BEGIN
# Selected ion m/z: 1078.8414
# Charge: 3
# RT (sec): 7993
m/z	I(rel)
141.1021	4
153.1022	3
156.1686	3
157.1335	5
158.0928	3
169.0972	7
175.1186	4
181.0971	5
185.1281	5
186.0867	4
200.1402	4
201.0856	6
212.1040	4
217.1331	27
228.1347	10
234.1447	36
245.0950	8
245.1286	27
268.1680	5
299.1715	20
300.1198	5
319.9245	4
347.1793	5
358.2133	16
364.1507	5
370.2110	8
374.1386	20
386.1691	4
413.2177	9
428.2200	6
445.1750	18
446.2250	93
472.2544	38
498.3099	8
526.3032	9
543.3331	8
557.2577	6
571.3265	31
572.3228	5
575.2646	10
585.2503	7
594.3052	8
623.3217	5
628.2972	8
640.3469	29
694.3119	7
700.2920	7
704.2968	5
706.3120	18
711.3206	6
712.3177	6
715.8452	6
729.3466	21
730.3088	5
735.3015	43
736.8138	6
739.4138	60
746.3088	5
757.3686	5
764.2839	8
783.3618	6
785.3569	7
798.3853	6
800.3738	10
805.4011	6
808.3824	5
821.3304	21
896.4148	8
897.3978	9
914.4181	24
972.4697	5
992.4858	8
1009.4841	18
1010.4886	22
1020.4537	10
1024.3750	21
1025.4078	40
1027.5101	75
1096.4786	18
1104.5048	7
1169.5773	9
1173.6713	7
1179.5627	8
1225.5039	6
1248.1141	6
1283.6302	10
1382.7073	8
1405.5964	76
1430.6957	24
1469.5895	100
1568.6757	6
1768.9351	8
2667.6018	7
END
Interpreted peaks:
y2 +SK	234.1447
y4 +PD	446.2250
y5 +E	575.2646
y6 +M	706.3120
y7 +D	821.3304
y9 +GF	1025.4078
y10 +A	1096.4786
y11 +E	1225.5039
y13 +PM(+15.99)	1469.5895
y13 2+	735.3015
y14 +V	1568.6757
y18 2+	1020.4537
y20 2+ +PA	1104.5048
b2 +AL	185.1281
b3 +N	299.1715
b4 +A	370.2110
b6 +EE	628.2972
b7 +T	729.3466
b8 +A	800.3738
b9 +N	914.4181
b10 +I	1027.5101
y4-H2O	428.2200
y5-H2O	557.2577
y13-CH4SO	1405.5964
b7-H2O	711.3206
b7-NH3	712.3177
b8-NH3	783.3618
b9-H2O	896.4148
b9-NH3	897.3978
b10-H2O	1009.4841
b10-NH3	1010.4886
a2	157.1335
internal PA-CO	141.1021
internal NA-CO	158.0928
internal PA	169.0972
internal NA	186.0867
internal LN-CO	200.1402
internal AE	201.0856
internal PF-CO	217.1331
internal LN	228.1347
internal PM(+15.99)	245.0950
internal PF	245.1286
internal PDS	300.1198
internal PFI	358.2133
internal PM(+15.99)E	374.1386
internal PAPF	413.2177
internal PM(+15.99)EA	445.1750
internal PFIN	472.2544
internal PAPFI	526.3032
internal PFINV	571.3265
internal PAPFIN	640.3469
Candidate: ALNAEETANIPAPFINVPM(+15.99)EAGFDMEPDSK (99%)
PTMs: oxidation on M19
Chemical formula: C141H216N34O49S2
Monoisotopic mass: 3233.4897 Da
Mass error: +3.9 ppm
Matched intensity: 75%
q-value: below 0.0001
From protein: Uncharacterized protein (Bd2386, Q6MKK2)
Organism: Bdellovibrio bacteriovorus
Neutral mass: 3233.502 Da
Residues whose order the peaks leave open: A1-L2, P11-A12, P13-N16, P18-M19, G22-F23, P27-D28, S29-K30

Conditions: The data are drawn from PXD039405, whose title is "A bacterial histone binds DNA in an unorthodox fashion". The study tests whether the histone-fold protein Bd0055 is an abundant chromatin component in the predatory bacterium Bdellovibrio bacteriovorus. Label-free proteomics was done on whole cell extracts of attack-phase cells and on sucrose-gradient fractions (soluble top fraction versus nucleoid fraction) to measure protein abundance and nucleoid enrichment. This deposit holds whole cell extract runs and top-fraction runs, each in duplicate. The protease here was trypsin. Dissociation method: HCD.